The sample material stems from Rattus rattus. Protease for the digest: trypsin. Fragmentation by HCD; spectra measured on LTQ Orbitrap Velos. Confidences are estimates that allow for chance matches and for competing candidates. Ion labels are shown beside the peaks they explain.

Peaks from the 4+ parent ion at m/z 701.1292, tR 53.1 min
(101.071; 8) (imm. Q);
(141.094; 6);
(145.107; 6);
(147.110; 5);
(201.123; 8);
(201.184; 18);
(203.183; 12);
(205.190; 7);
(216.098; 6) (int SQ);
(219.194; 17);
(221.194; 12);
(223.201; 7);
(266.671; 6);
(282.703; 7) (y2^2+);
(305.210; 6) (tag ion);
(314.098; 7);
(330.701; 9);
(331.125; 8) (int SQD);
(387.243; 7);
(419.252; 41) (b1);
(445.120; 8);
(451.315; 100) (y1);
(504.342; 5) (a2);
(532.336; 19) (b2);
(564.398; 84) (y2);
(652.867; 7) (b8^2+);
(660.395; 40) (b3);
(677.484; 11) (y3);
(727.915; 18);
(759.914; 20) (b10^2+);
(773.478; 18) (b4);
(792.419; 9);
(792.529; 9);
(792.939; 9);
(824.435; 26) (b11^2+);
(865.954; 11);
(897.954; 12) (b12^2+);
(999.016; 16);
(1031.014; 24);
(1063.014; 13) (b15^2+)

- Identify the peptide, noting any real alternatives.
  1) [iTRAQ8plex]-NLQLLM[Oxidation]DRVDEM[Oxidation]SQDIIK[iTRAQ8plex] (firm)

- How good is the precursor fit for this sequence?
  Error in ppm: -1.7 (calculated m/z 701.1304).